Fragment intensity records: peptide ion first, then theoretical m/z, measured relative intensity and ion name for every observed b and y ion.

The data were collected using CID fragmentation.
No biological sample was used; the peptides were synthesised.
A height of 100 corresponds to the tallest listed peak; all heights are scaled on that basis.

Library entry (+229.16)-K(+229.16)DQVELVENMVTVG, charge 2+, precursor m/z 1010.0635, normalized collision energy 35
587.428|4 [b(1)]
620.307|1 [y(6)]
635.892|17 [b(7)²⁺]
700.414|17 [b(8)²⁺]
702.455|12 [b(2)]
749.350|4 [y(7)]
757.435|62 [b(9)²⁺]
822.955|50 [b(10)²⁺]
830.514|1 [b(3)]
848.418|3 [y(8)]
872.489|100 [b(11)²⁺]
923.013|47 [b(12)²⁺]
929.582|5 [b(4)]
972.547|18 [b(13)²⁺]
1058.625|5 [b(5)]
1171.709|4 [b(6)]
1270.777|8 [b(7)]
1399.820|4 [b(8)]
1513.863|1 [b(9)]

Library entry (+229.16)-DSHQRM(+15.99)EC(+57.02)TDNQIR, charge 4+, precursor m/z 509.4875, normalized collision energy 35
175.119|7 [y(1)]
265.656|4 [y(4)²⁺]
285.148|15 [b(3)²⁺]
288.203|15 [y(2)]
323.169|1 [y(5)²⁺]
334.166|3 [b(6)³⁺]
345.197|69 [b(1)]
349.177|7 [b(4)²⁺]
373.693|4 [y(6)²⁺]
377.180|18 [b(7)³⁺]
416.262|19 [y(3)]
427.228|3 [b(5)²⁺]
430.524|38 [b(8)³⁺]
432.229|8 [b(2)]
446.868|3 [y(10)³⁺]
453.709|3 [y(7)²⁺]
464.206|25 [b(9)³⁺]
489.554|100 [y(11)³⁺]
500.745|40 [b(6)²⁺]
502.549|33 [b(10)³⁺]
530.305|52 [y(4)]
535.240|4 [y(12)³⁺]
540.563|14 [b(11)³⁺]
564.251|71 [y(13)³⁺]
565.267|62 [b(7)²⁺]
569.288|10 [b(3)]
583.249|10 [b(12)³⁺]
591.748|1 [y(9)²⁺]
620.944|4 [b(13)³⁺]
645.331|37 [y(5)]
669.798|14 [y(10)²⁺]
695.806|4 [b(9)²⁺]
733.827|23 [y(11)²⁺]
746.379|11 [y(6)]
753.319|16 [b(10)²⁺]
810.341|4 [b(11)²⁺]
874.370|4 [b(12)²⁺]
906.410|1 [y(7)]

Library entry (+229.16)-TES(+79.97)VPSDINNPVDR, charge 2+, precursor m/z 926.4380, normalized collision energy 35
331.218|4 [b(1)]
460.260|18 [b(2)]
486.267|10 [y(4)]
600.310|19 [y(5)]
627.259|6 [b(3)]
714.353|9 [y(6)]
726.327|5 [b(4)]
823.380|3 [b(5)]
827.437|66 [y(7)]
910.412|3 [b(6)]
942.464|4 [y(8)]
1025.439|24 [b(7)]
1029.496|3 [y(9)]
1126.549|100 [y(10)]
1138.523|4 [b(8)]
1225.617|33 [y(11)]
1252.566|4 [b(9)]
1366.609|7 [b(10)]
1392.615|5 [y(12)]
1562.730|3 [b(12)]
1677.757|13 [b(13)]

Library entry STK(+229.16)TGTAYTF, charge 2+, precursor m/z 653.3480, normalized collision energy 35
267.134|45 [y(2)]
403.234|2 [b(6)²⁺]
430.197|30 [y(3)]
438.753|5 [b(7)²⁺]
501.234|7 [y(4)]
520.285|25 [b(8)²⁺]
546.345|32 [b(3)]
559.308|9 [y(8)²⁺]
570.809|95 [b(9)²⁺]
602.282|5 [y(5)]
647.393|5 [b(4)]
704.414|9 [b(5)]
760.351|18 [y(7)]
805.462|32 [b(6)]
876.499|82 [b(7)]
1039.562|100 [b(8)]

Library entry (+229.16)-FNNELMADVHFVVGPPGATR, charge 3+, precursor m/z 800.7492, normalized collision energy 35
377.239|7 [b(1)]
427.248|3 [y(9)²⁺]
491.282|3 [b(2)]
500.782|3 [y(10)²⁺]
501.278|3 [y(5)]
569.312|17 [y(11)²⁺]
598.331|42 [y(6)]
605.324|5 [b(3)]
618.846|12 [y(12)²⁺]
655.352|68 [y(7)]
676.359|10 [y(13)²⁺]
700.845|100 [b(10)²⁺]
711.878|8 [y(14)²⁺]
734.367|17 [b(4)]
754.421|57 [y(8)]
774.379|88 [b(11)²⁺]
777.398|12 [y(15)²⁺]
823.914|67 [b(12)²⁺]
833.940|5 [y(16)²⁺]
847.451|18 [b(5)]
853.489|52 [y(9)]
873.448|45 [b(13)²⁺]
898.462|10 [y(17)²⁺]
901.958|47 [b(14)²⁺]
950.485|5 [b(15)²⁺]
955.483|8 [y(18)²⁺]
978.492|10 [b(6)]
999.011|12 [b(16)²⁺]
1000.557|52 [y(10)]
1012.505|10 [y(19)²⁺]
1027.522|5 [b(17)²⁺]
1049.529|5 [b(7)]
1063.041|5 [b(18)²⁺]
1113.564|8 [b(19)²⁺]
1137.616|15 [y(11)]
1164.556|42 [b(8)]
1236.685|2 [y(12)]
1263.624|35 [b(9)]

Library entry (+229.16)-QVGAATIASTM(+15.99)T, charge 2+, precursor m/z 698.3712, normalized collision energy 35
267.101|12 [y(2)]
368.149|11 [y(3)]
455.181|35 [y(4)]
457.297|3 [b(2)]
526.218|44 [y(5)]
585.356|11 [b(4)]
639.302|55 [y(6)]
656.393|9 [b(5)]
757.441|36 [b(6)]
811.387|2 [y(8)]
870.525|97 [b(7)]
882.424|3 [y(9)]
939.445|3 [y(10)]
941.562|100 [b(8)]
1028.594|33 [b(9)]
1129.641|23 [b(10)]

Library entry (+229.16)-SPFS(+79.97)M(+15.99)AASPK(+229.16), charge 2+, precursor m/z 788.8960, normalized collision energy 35
317.202|27 [b(1)]
376.276|36 [y(1)]
414.255|8 [b(2)]
473.328|100 [y(2)]
560.361|29 [y(3)]
561.323|18 [b(3)]
582.272|12 [y(8)²⁺]
630.798|37 [y(9)²⁺]
631.398|24 [y(4)]
702.435|17 [y(5)]
728.322|6 [b(4)]
849.470|26 [y(6)]
875.357|1 [b(5)]
946.394|8 [b(6)]
1016.469|5 [y(7)]
1017.431|14 [b(7)]
1104.463|13 [b(8)]
1163.537|6 [y(8)]
1201.516|13 [b(9)]
1260.590|17 [y(9)]

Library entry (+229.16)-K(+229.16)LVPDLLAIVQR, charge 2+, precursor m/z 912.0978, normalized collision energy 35
402.246|3 [y(3)]
515.330|3 [y(4)]
562.876|15 [b(6)²⁺]
586.367|5 [y(5)]
587.428|36 [b(1)]
618.887|3 [y(11)²⁺]
619.418|25 [b(7)²⁺]
654.936|69 [b(8)²⁺]
699.451|8 [y(6)]
700.512|36 [b(2)]
711.478|18 [b(9)²⁺]
761.013|4 [b(10)²⁺]
799.581|52 [b(3)]
812.535|100 [y(7)]
825.042|5 [b(11)²⁺]
896.633|3 [b(4)]
927.562|2 [y(8)]
1011.660|74 [b(5)]
1024.615|59 [y(9)]
1123.683|23 [y(10)]
1124.744|14 [b(6)]
1236.767|33 [y(11)]
1237.828|23 [b(7)]
1308.865|11 [b(8)]
1421.950|9 [b(9)]
1521.018|5 [b(10)]
1649.077|10 [b(11)]